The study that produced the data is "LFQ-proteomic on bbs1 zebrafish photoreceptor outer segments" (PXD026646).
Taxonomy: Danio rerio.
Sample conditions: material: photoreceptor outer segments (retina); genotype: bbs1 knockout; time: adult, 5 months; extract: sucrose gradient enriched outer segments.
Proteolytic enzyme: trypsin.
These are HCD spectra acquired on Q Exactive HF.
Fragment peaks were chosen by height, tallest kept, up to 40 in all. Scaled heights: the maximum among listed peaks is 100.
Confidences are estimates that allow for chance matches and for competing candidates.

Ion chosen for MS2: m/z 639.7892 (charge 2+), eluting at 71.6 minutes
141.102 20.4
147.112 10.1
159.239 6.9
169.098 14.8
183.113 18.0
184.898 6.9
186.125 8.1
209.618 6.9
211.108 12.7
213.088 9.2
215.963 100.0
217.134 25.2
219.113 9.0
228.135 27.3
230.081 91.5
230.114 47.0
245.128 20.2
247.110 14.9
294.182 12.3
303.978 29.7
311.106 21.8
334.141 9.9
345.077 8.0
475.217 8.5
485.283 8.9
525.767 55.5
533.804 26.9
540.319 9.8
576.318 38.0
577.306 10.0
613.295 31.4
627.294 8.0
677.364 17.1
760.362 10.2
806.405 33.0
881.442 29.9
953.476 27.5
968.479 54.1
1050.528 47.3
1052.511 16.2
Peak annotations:
147.112: y1 +K
294.182: y2 +F
540.319: y4 +FV
881.442: y7 +PED
968.479: y8 +S
311.106: b2 +YM[+15.9949]
247.110: b2-64
334.141: b3-64
Peptide candidates:
1. YM[+15.9949]SPEDFVFK [strong, 90%]
Modified residues: oxidation on M2
Chemical formula: C60H83N11O18S
Calculated monoisotopic mass: 1277.5638 Da
Matched intensity: 17%
Source protein: Electrogenic aspartate/glutamate antiporter SLC25A13, mitochondrial isoform X1 (slc25a13, A0AC58I1A9)
Position in protein: 32-41
Protein's organism: Danio rerio
Precursor neutral mass: 1277.564 Da
Order not fixed by the main ion series: Y1-M2, P4-D6, F7-V8